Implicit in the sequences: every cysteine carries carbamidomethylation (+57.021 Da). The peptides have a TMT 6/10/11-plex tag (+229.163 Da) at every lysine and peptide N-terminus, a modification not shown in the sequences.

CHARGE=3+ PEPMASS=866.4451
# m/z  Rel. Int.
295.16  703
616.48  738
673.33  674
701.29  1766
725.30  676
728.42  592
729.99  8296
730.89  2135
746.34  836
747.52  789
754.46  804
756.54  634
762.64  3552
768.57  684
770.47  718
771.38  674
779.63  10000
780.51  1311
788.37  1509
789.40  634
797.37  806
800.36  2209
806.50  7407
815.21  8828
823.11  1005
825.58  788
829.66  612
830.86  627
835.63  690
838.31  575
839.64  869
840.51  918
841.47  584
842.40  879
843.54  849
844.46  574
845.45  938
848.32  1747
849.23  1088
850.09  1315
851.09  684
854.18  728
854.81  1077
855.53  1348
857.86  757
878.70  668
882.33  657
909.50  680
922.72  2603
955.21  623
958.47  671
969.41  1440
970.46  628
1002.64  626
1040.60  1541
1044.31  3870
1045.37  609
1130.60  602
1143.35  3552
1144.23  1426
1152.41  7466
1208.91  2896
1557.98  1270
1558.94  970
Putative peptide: ALDVNIFQTNLVASGANESEIY
Match confidence: 90%
PTMs: only the fixed ones; Chemical formula: C112[13C]4H182N27[15N]O39; Matched intensity: 55%; Bond coverage: 12 of 21; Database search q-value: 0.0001; Source protein: Protein transport protein Sec31A (Sec31a, Q9Z2Q1); Residues: 127-148; Precursor neutral mass: 2596.313 Da; Peptide ends: one end was not made by the enzyme
What each peak is:
295.16 → y(2)
754.46 → y(6)
825.58 → y(7)
882.33 → y(8)
969.41 → y(9)
1040.60 → y(10)
855.53 → b(6)
1002.64 → b(7)
1130.60 → b(8)
729.99 → b(11)^2
1557.98 → b(12)
779.63 → b(12)^2
815.21 → b(13)^2
922.72 → b(16)^2
1044.31 → b(18)^2
1152.41 → b(20)^2
1208.91 → b(21)^2
770.47 → b(12)-H2O^2
1143.35 → b(20)-H2O^2
970.46 → y(9)+i
1558.94 → b(12)+i

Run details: The sample was sourced from Rattus norvegicus. Sample details: strain: Han Wistar (RjHan:WI); time: 12 weeks on diet; diet: CDAA and CSAA animals mixed in one TMT plex. Enzyme used for proteolysis: trypsin. Note that the data were acquired on Orbitrap Fusion Lumos with CID fragmentation. Fragment m/z values are accurate only to about 0.5.